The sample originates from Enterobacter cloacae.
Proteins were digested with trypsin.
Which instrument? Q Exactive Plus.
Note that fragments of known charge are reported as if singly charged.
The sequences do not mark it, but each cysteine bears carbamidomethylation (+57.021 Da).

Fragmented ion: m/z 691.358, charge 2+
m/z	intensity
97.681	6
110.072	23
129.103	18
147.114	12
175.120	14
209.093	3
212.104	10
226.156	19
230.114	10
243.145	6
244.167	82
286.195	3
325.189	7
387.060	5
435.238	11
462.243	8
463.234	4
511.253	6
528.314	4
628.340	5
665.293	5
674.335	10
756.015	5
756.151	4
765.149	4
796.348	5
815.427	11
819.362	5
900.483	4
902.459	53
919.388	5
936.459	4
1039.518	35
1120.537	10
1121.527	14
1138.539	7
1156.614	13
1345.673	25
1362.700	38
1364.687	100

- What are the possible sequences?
  1. QTLHSDATVGQPK (confidence 0.99)

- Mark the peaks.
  [(147.114, "y1"), (244.167, "y2"), (528.314, "y5"), (815.427, "y8"), (902.459, "y9"), (1039.518, "y10"), (230.114, "b2"), (1138.539, "b11"), (129.103, "y1-H2O"), (226.156, "y2-H2O"), (511.253, "y10-H2O 2+"), (212.104, "b2-H2O"), (325.189, "b3-H2O"), (462.243, "b4-H2O"), (463.234, "b4-NH3"), (665.293, "b6-NH3"), (1120.537, "b11-H2O"), (1121.527, "b11-NH3"), (110.072, "imm(H)")]

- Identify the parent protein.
  Molybdopterin-synthase adenylyltransferase (moeB, A0A7H8UJ33), residues 75 to 87 (shared; other genes: 1).

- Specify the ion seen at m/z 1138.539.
  Peak m/z 1138.539 -> b11: the first 11 residues (QTLHSDATVGQ), charge 1+.

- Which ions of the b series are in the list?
  b2 and b11.